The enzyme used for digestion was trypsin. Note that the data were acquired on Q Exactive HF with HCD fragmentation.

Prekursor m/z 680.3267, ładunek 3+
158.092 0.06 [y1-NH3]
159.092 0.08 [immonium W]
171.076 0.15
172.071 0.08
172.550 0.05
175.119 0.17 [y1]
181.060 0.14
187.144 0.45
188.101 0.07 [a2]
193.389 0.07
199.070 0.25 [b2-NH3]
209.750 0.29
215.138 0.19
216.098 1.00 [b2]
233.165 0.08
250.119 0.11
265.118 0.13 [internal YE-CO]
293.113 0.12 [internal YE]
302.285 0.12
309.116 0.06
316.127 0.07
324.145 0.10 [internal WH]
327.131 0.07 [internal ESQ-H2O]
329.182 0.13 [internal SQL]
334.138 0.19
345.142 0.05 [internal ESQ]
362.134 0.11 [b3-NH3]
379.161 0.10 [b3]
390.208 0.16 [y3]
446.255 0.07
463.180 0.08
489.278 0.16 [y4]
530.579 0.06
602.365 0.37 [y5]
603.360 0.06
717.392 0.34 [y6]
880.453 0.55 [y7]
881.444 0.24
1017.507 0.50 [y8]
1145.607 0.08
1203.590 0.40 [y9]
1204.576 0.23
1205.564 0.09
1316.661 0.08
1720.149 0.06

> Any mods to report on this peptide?
No modifications to list.

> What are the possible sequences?
TNYESQLWHYDIVTNR
Probability: 0.99

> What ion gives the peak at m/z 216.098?
Ion b2 is the peak at m/z 216.098: the first 2 residues (TN), charge 1+.

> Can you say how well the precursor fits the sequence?
We calculate m/z 680.3254, so the error is +1.9 ppm.

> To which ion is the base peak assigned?
m/z 216.098 is identified as b2, representing the first 2 residues (TN), charge 1+.

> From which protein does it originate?
Ricin B lectin domain-containing protein (G6F51_003906, A0A9P7CDP2, Rhizopus oryzae), residues 239 to 254 (other genes whose proteins hold it: 1).